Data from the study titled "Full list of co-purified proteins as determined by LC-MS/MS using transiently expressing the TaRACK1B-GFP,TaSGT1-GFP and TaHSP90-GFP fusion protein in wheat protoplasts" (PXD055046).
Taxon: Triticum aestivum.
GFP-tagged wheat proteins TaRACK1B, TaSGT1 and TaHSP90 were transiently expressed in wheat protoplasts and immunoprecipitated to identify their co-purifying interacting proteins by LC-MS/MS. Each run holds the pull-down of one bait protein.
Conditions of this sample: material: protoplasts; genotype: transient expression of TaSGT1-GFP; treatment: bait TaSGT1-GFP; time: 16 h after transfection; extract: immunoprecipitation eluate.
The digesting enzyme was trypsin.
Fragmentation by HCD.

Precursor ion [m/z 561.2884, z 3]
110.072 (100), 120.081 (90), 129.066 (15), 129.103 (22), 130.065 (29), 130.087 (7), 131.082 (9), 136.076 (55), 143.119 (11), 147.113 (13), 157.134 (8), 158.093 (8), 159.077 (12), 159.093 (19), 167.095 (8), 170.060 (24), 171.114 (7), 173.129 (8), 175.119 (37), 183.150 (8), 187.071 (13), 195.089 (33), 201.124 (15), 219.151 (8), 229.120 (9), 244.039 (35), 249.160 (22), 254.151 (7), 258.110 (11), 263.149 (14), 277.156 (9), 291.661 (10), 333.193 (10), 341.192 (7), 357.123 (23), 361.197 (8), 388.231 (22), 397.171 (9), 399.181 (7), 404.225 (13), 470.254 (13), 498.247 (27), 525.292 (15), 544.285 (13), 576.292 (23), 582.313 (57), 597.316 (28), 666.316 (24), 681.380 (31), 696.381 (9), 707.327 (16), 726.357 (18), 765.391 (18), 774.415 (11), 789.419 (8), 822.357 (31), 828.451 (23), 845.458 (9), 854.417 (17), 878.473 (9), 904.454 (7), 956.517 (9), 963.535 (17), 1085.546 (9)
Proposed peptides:
#1 HGFGVVEQFVGHGVGR, very high
Mods: none | Elemental formula: C76H112N24O20 | Mass error: -3.0 ppm | Explained intensity: 51% | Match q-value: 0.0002 | Stretches of unproven order: H1-G2, F3-G4, G13-G15
Peak assignments:
- 175.119: y1
- 388.231: y4
- 525.292: y5
- 263.149: y5(2+)
- 582.313: y6
- 291.661: y6(2+)
- 681.380: y7
- 341.192: y7(2+)
- 828.451: y8
- 956.517: y9
- 1085.546: y10
- 195.089: b2
- 399.181: b4
- 498.247: b5
- 597.316: b6
- 726.357: b7
- 854.417: b8
- 158.093: y1-NH3
- 167.095: a2
- 470.254: a5
- 201.124: internal-VE-CO
- 229.120: internal-VE
- 258.110: internal-EQ
- 110.072: imm. H
- 120.081: imm. F